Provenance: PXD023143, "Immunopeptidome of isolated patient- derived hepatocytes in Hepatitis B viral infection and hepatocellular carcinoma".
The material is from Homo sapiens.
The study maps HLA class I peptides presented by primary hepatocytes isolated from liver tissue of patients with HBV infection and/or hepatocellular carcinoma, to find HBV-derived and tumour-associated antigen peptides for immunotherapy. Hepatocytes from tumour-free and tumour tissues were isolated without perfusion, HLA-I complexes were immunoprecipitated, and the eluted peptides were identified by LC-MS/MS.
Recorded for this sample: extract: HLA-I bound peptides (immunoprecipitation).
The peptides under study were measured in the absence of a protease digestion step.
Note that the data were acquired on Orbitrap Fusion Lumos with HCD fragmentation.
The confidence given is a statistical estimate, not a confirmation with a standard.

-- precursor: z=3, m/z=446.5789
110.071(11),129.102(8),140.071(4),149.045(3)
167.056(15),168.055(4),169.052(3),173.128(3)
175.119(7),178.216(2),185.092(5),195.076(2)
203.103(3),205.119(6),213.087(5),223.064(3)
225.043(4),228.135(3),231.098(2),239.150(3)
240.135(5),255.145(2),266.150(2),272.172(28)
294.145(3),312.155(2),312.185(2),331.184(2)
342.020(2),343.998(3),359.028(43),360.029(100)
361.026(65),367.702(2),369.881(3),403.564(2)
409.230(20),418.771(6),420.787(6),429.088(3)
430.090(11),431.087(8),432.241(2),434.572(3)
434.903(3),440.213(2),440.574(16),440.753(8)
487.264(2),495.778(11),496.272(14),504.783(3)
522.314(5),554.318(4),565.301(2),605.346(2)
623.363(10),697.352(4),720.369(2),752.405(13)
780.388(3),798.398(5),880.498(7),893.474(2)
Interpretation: ETVQKETIHPR (0.99)
Modified residues: none | Calculated monoisotopic mass: 1336.7099 Da | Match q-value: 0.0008 | Source protein: Pre-mRNA-processing-splicing factor 8 (PRPF8, Q6P2Q9) | Taxon: Homo sapiens | Precursor neutral mass: 1336.715 Da | Order not shown by the fragments: none
Interpreted peaks: 110.071 (immonium H) | 175.119 (y(1)) | 203.103 (a(2)) | 205.119 (y(3)^2) | 213.087 (b(2)-H2O) | 231.098 (b(2)) | 255.145 (y(2)-NH3) | 272.172 (y(2)) | 312.155 (b(3)-H2O) | 312.185 (y(5)^2) | 367.702 (y(6)-H2O^2) | 369.881 (y(9)^3) | 403.564 (y(10)^3) | 409.230 (y(3)) | 432.241 (y(7)-NH3^2) | 440.213 (b(4)-H2O) | 440.574 (prec-H2O^3) | 440.753 (y(7)^2) | 495.778 (y(8)-H2O^2) | 496.272 (y(8)-NH3^2) | 504.783 (y(8)^2) | 522.314 (y(4)) | 554.318 (y(9)^2) | 623.363 (y(5)) | 697.352 (b(6)-H2O) | 752.405 (y(6)) | 798.398 (b(7)-H2O) | 880.498 (y(7))